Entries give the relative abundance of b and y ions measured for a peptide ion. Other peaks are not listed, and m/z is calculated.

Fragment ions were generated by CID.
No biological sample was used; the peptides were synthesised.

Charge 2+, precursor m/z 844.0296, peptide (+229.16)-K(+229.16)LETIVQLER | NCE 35
304.162 2 y2
322.690 4 y5(2+)
417.246 7 y3
522.347 38 b5(2+)
545.304 10 y4
550.819 1 y9(2+)
571.881 34 b6(2+)
587.428 64 b1
635.910 100 b7(2+)
644.373 23 y5
692.452 42 b8(2+)
700.512 18 b2
756.974 58 b9(2+)
757.457 28 y6
829.555 45 b3
858.504 64 y7
930.602 16 b4
987.547 30 y8
1043.687 36 b5
1100.631 83 y9
1142.755 57 b6
1270.813 27 b7
1383.898 17 b8
1512.940 64 b9

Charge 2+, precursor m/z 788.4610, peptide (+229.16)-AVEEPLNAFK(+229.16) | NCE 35
301.207 20 b1
376.276 17 y1
400.276 19 b2
523.344 15 y2
524.305 2 y7(2+)
529.318 41 b3
594.381 15 y3
658.361 71 b4
708.424 15 y4
755.414 4 b5
821.508 4 y5
868.498 9 b6
918.561 100 y6
982.541 11 b7
1047.604 24 y7
1053.578 14 b8
1176.646 22 y8
1200.646 12 b9
1275.715 14 y9

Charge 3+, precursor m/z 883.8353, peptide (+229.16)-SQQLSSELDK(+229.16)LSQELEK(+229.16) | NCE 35
317.202 3 b1
376.276 17 y1
445.261 4 b2
505.318 8 y2
573.319 11 b3
618.402 16 y3
686.403 11 b4
716.942 100 y8(2+)
747.445 10 y4
773.435 9 b5
774.456 10 y9(2+)
787.943 17 b10(2+)
830.998 26 y10(2+)
844.485 17 b11(2+)
860.468 6 b6
875.504 7 y5
888.001 2 b12(2+)
895.519 1 y11(2+)
939.035 6 y12(2+)
952.030 5 b13(2+)
962.536 21 y6
982.551 9 y13(2+)
989.510 9 b7
1016.552 24 b14(2+)
1039.093 10 y14(2+)
1073.094 13 b15(2+)
1075.620 9 y7
1102.594 7 b8
1137.615 22 b16(2+)
1167.152 3 y16(2+)
1217.621 41 b9
1432.878 3 y8
1547.905 2 y9

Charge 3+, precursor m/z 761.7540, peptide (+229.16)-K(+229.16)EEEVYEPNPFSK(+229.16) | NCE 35
354.218 7 y4(2+)
358.739 3 b2(2+)
376.276 5 y1
411.240 1 y5(2+)
423.260 4 b3(2+)
459.766 15 y6(2+)
463.308 15 y2
487.782 13 b4(2+)
524.287 2 y7(2+)
537.316 20 b5(2+)
610.376 7 y3
618.847 28 b6(2+)
683.369 100 b7(2+)
707.429 50 y4
731.895 11 b8(2+)
788.917 21 b9(2+)
821.472 5 y5
837.443 1 b10(2+)
910.977 2 b11(2+)
918.525 49 y6
974.556 2 b4
1047.567 5 y7
1073.624 5 b5
1210.631 4 y8
1236.688 4 b6
1309.699 1 y9
1365.730 22 b7
1576.826 2 b9

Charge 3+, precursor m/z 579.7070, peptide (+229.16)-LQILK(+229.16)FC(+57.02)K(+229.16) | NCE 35
342.191 1 y3(2+)
343.254 21 b1
376.276 15 y1
471.313 31 b2
520.820 29 y4(2+)
527.873 31 b5(2+)
536.306 19 y2
584.397 10 b3
601.407 11 b6(2+)
633.904 41 y6(2+)
681.423 12 b7(2+)
683.375 32 y3
697.933 100 y7(2+)
1040.633 4 y4
1054.739 1 b5
1153.717 3 y5
1266.801 1 y6

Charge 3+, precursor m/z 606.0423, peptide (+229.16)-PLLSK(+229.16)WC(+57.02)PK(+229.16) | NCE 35
188.642 2 y1(2+)
317.183 2 y3(2+)
376.276 28 y1
440.307 28 b2
473.328 79 y2
499.344 53 b5(2+)
553.391 33 b3
588.852 20 y5(2+)
592.384 36 b6(2+)
632.368 61 y6(2+)
633.359 28 y3
640.423 9 b4
672.399 100 b7(2+)
688.910 27 y7(2+)
720.926 6 b8(2+)
745.452 18 y8(2+)
819.438 26 y4
997.681 3 b5
1183.760 1 b6
1263.728 2 y6
1343.791 4 b7

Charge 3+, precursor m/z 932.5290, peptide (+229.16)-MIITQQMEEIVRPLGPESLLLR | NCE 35
288.203 1 y2
301.205 1 y5(2+)
361.211 30 b1
365.727 2 y6(2+)
401.287 1 y3
442.764 2 y8(2+)
474.295 47 b2
514.371 4 y4
547.832 3 y10(2+)
587.379 47 b3
601.403 42 y5
625.883 5 y11(2+)
675.417 9 y12(2+)
688.427 28 b4
730.446 11 y6
731.959 8 y13(2+)
796.480 71 y14(2+)
816.485 30 b5
827.499 19 y7
851.465 57 b12(2+)
861.001 14 y15(2+)
884.520 35 y8
899.991 30 b13(2+)
926.522 2 y16(2+)
944.544 27 b6
956.534 15 b14(2+)
985.044 18 b15(2+)
997.604 5 y9
1054.580 19 y18(2+)
1075.584 17 b7
1094.657 100 y10
1098.092 34 b17(2+)
1105.104 64 y19(2+)
1141.608 17 b18(2+)
1161.646 69 y20(2+)
1198.150 39 b19(2+)
1204.627 25 b8
1218.188 59 y21(2+)
1250.758 3 y11
1254.692 5 b20(2+)
1311.234 33 b21(2+)
1333.669 32 b9
1349.826 2 y12
1446.753 10 b10
1462.910 2 y13
1545.822 11 b11
1701.923 4 b12
1720.996 1 y15
1969.081 1 b15

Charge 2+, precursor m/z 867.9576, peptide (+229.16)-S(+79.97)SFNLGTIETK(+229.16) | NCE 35
376.276 4 y1
397.169 4 b1
477.323 11 y2
606.366 11 y3
631.269 2 b3
719.450 6 y4
745.312 6 b4
820.498 100 y5
877.519 11 y6
915.417 2 b6
990.603 7 y7
1104.646 5 y8
1251.715 2 y9
1258.592 3 b9
1338.747 6 y10

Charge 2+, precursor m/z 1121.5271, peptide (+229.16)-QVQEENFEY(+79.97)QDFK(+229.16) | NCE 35
358.229 19 b1
376.276 15 y1
457.297 21 b2
523.344 100 y2
585.356 24 b3
638.371 13 y3
714.398 28 b4
766.430 12 y4
843.441 39 b5
893.382 5 y11(2+)
942.916 2 y12(2+)
957.484 27 b6
1009.459 24 y5
1104.552 35 b7
1138.502 4 y6
1233.595 27 b8
1285.570 19 y7
1399.613 26 y8
1476.625 13 b9
1528.656 6 y9
1604.683 10 b10
1657.698 5 y10
1719.710 66 b11
1785.757 1 y11
1866.778 11 b12
1884.825 15 y12

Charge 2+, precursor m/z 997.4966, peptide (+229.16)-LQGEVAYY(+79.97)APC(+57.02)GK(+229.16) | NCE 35
343.254 14 b1
376.276 9 y1
433.297 24 y2
471.313 20 b2
528.334 11 b3
593.328 6 y3
619.778 1 y8(2+)
657.377 70 b4
690.381 100 y4
756.445 78 b5
761.418 51 y5
762.344 22 y11(2+)
826.373 5 y12(2+)
827.482 69 b6
990.546 9 b7
1004.447 9 y6
1167.511 37 y7
1233.575 32 b8
1238.548 57 y8
1304.613 46 b9
1337.616 25 y9
1401.665 2 b10
1466.659 1 y10
1523.680 16 y11
1561.696 6 b11
1618.717 7 b12

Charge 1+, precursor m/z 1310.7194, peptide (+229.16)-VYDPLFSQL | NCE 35
492.302 7 b2
607.329 100 b3
704.382 12 b4
817.466 17 b5
819.425 1 y7
964.534 33 b6
982.488 2 y8
1051.566 17 b7
1179.625 25 b8

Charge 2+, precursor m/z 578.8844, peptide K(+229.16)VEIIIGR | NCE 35
175.119 12 y1
232.140 5 y2
286.200 2 y5(2+)
345.224 5 y3
350.721 8 y6(2+)
400.255 5 y7(2+)
406.776 7 b5(2+)
457.334 21 b2
458.309 12 y4
463.318 3 b6(2+)
491.829 5 b7(2+)
571.393 100 y5
586.376 37 b3
699.460 31 b4
700.435 23 y6
799.504 3 y7
812.544 35 b5
925.628 12 b6
982.650 17 b7

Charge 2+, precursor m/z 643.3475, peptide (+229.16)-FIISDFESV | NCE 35
205.118 27 y2
334.161 8 y3
377.239 3 b1
481.229 5 y4
490.323 11 b2
596.256 5 y5
603.407 38 b3
683.288 16 y6
690.439 11 b4
796.372 5 y7
805.466 27 b5
952.534 32 b6
1081.577 100 b7
1168.609 5 b8

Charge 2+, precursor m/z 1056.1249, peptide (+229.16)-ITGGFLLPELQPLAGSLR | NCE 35
343.254 5 b1
432.257 2 y4
444.302 4 b2
501.323 3 b3
503.294 2 y5
558.345 10 b4
705.413 30 b5
713.430 16 y7
818.497 54 b6
841.489 5 y8
931.581 65 b7
954.573 18 y9
1083.616 3 y10
1157.677 8 b9
1180.668 100 y11
1270.761 5 b10
1293.753 26 y12
1398.819 11 b11
1406.837 14 y13
1553.905 4 y14
1608.956 1 b13
1610.927 4 y15
1667.948 8 y16
1679.993 1 b14
1768.996 16 y17
1937.131 1 b17